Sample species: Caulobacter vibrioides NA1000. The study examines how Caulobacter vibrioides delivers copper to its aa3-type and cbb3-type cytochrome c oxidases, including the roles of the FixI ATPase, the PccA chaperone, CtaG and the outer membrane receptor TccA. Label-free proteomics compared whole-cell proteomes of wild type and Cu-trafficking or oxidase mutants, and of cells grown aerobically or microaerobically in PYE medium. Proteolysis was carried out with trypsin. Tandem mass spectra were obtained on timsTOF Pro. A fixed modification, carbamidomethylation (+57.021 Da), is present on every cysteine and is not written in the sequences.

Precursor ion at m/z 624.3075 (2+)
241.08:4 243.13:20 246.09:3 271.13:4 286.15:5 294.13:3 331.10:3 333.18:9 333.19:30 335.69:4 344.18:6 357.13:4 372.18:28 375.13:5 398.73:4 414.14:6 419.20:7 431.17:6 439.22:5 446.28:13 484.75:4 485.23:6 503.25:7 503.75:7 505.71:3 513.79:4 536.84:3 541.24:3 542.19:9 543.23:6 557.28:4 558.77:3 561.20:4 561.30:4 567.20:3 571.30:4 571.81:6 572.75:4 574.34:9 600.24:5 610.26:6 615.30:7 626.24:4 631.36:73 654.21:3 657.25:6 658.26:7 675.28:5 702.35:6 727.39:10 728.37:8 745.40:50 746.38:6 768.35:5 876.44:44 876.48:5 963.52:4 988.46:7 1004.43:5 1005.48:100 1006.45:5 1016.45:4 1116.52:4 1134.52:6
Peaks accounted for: {"1005.48": "y9", "631.36": "y6", "745.40": "y7", "876.44": "y8", "333.19": "y3", "372.18": "b3", "243.13": "b2", "446.28": "y4", "727.39": "y7-H2O", "574.34": "y5", "728.37": "y7-NH3", "615.30": "prec-H2O²⁺", "988.46": "y9-NH3", "503.75": "y9²⁺+i", "503.25": "y9²⁺", "344.18": "a3", "657.25": "b6-NH3", "431.17": "MNGQ internal", "1134.52": "y10", "600.24": "b5-NH3", "375.13": "EMN internal", "1116.52": "y10-H2O", "246.09": "MN internal", "558.77": "y10-H2O²⁺"}
Candidate peptides:
  LEEMNGQISAR: very strong
Mods: none | Molecular formula: C50H86N16O19S | Calculated monoisotopic mass: 1246.5976 Da | Explained intensity: 70% | Cleavages seen: 8 of 10 | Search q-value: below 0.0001 | From protein: Intermediate filament-like cell shape determinant creS (creS, A0A0H3CD98) | Protein positions: 297-307 | Neutral mass: 1246.600 Da